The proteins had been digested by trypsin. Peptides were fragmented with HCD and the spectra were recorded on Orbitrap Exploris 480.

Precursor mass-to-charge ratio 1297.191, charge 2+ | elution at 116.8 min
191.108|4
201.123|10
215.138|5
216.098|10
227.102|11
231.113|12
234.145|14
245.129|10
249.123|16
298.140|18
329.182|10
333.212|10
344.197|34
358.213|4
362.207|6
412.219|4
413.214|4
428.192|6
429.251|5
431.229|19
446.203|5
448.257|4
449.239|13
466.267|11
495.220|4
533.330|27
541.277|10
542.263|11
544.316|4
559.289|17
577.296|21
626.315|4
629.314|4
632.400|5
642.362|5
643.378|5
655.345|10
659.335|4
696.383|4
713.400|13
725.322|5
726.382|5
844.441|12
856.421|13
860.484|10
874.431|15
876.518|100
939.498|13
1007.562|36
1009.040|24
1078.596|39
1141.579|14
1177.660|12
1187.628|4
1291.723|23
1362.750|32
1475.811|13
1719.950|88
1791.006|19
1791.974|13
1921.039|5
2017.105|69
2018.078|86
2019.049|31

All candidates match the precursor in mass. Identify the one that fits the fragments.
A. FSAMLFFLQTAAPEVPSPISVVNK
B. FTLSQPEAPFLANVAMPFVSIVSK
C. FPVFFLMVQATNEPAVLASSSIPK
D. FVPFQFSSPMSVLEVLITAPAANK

B

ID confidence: very strong, 99%
What each peak is: 201.123 (int(LS)), 215.138 (int(TL)), 216.098 (int(SQ)), 227.102 (int(PE)), 231.113 (b2-H2O+), 234.145 (y2+), 245.129 (int(PF)), 249.123 (b2+), 298.140 (int(PEA)), 329.182 (int(LSQ)), 333.212 (y3+), 344.197 (b3-H2O+), 358.213 (int(PFL)), 362.207 (b3+), 429.251 (int(APFL)), 431.229 (b4-H2O+), 449.239 (b4+), 533.330 (y5+), 542.263 (int(PEAPF)), 544.316 (int(PFVSI)), 559.289 (b5-H2O+), 577.296 (b5+), 632.400 (y6+), 642.362 (int(PFLANV)), 643.378 (int(PFVSIV)), 655.345 (int(PEAPFL)), 856.421 (b8-H2O+), 860.484 (y16++), 874.431 (b8+), 876.518 (y8+), 1007.562 (y9+), 1009.040 (y19++), 1078.596 (y10+), 1177.660 (y11+), 1291.723 (y12+), 1362.750 (y13+), 1475.811 (y14+), 1719.950 (y16+), 1791.006 (y17+), 2017.105 (y19+)